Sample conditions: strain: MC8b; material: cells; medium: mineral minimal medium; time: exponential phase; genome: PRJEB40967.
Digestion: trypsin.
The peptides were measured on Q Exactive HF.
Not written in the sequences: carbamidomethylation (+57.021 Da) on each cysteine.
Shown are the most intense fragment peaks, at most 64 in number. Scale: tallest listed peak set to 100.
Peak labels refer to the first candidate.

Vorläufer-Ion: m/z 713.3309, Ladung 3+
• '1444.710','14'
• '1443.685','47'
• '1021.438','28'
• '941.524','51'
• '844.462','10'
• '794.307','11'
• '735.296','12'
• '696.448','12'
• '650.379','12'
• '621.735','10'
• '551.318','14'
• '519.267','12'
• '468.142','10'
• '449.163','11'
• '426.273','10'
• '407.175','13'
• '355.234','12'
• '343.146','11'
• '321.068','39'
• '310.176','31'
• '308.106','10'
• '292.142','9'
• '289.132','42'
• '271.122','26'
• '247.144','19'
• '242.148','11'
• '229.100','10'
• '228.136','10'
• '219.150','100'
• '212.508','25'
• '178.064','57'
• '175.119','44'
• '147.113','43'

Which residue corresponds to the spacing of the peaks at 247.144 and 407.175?
That is a gap of 160.031, so it matches cysteine (C) with carbamidomethylation (residue mass 160.031).

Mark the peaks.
{"y1": 147.113, "y2": 310.176, "y4": 551.318, "y7": 844.462, "y8": 941.524, "y12": 1443.685, "b2": 247.144, "b3": 407.175, "a2": 219.150, "int(VQ)": 228.136, "int(PM)": 229.100, "int(QI)": 242.148, "int(CK)": 289.132, "int(PGH)": 292.142, "int(FC)": 308.106, "int(CC)": 321.068, "int(CCK)": 449.163, "int(PGHVQ)": 519.267}

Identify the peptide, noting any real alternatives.
VFCCKPMNCPGHVQIYK - 99%